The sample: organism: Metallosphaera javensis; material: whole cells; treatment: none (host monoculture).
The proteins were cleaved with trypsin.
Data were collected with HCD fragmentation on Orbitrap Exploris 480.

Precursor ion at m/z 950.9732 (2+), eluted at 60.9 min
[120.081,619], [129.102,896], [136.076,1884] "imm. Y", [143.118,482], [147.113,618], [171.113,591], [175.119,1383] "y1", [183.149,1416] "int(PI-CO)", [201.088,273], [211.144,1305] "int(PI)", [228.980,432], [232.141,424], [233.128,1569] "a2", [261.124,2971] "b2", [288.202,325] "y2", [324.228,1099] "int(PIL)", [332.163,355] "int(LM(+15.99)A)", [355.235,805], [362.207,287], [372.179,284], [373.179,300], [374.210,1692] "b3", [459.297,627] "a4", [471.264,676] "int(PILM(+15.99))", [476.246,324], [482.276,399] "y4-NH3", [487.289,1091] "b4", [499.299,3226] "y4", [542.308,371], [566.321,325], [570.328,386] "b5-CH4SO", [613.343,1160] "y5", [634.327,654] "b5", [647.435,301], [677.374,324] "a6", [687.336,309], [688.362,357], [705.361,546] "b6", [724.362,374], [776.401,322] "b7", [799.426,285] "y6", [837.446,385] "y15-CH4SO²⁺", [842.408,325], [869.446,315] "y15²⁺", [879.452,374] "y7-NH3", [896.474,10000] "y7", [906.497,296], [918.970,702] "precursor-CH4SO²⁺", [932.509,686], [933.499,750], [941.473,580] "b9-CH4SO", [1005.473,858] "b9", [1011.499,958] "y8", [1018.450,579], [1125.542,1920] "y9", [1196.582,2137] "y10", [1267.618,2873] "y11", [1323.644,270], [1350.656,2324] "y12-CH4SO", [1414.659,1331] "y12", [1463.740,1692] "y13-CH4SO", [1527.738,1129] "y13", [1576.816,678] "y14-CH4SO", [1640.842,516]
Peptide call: YPILM(+15.99)AANDPWNPNLR
Reliability: firm
Chemical formula: C86H129N23O24S; Calculated monoisotopic mass: 1899.9302 Da; Error: +0.9 ppm; Bond coverage: 14 of 15; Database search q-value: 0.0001; Measured neutral mass: 1899.932 Da